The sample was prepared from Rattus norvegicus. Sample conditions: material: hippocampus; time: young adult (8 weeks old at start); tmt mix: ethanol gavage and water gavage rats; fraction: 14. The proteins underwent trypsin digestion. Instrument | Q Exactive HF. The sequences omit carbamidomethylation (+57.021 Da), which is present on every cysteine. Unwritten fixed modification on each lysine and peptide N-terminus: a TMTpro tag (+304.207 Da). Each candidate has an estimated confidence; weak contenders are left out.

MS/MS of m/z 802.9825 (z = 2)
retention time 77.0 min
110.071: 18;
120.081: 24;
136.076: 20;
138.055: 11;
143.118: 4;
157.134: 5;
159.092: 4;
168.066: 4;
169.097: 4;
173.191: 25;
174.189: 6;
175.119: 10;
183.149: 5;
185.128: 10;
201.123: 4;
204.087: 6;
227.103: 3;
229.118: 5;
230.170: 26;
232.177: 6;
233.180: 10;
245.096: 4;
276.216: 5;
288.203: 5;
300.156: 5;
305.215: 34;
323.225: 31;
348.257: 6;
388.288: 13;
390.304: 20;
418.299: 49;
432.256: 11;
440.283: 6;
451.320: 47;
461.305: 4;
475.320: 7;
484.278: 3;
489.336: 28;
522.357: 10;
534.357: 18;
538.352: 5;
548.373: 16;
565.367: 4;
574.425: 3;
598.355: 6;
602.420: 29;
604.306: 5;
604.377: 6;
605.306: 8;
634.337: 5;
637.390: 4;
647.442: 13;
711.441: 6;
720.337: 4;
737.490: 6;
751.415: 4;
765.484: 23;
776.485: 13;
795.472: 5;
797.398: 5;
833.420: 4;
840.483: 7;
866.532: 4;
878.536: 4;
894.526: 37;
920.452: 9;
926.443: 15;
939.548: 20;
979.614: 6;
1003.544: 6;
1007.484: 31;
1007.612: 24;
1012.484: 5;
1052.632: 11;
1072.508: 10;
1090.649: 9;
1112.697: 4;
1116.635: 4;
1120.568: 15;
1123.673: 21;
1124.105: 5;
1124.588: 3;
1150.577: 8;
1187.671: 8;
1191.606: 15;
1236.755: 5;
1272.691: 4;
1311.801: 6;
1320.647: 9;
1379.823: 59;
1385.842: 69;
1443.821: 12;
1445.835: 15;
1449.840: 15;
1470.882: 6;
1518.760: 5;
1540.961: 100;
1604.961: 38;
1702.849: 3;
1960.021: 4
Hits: {"IALYELM(ox)K": "99%"}
PTMs: oxidation on M7; Monoisotopic mass: 1603.9504 Da; Bond coverage: 7 of 7; Precursor neutral mass: 1603.950 Da
Interpreted peaks: {"y_1 +K": 451.32, "y_2 +M(ox)": 598.36, "y_3 +L": 711.44, "y_4 +E": 840.48, "y_5 +Y": 1003.54, "y_6 +L": 1116.64, "y_7 +A": 1187.67, "b_1 +I": 418.30, "b_2 +A": 489.34, "b_3 +L": 602.42, "b_4 +Y": 765.48, "b_5 +E": 894.53, "b_6 +L": 1007.61, "y_2-CH4SO": 534.36, "y_3-CH4SO": 647.44, "y_4-CH4SO": 776.49, "y_5-CH4SO": 939.55, "y_6-CH4SO": 1052.63, "y_7-CH4SO": 1123.67, "b_7-CH4SO": 1090.65, "a_1": 390.30, "a_3": 574.43, "a_4": 737.49, "a_5": 866.53, "a_6": 979.61, "p": 1604.96, "Y immonium": 136.08, "whole tag": 305.22}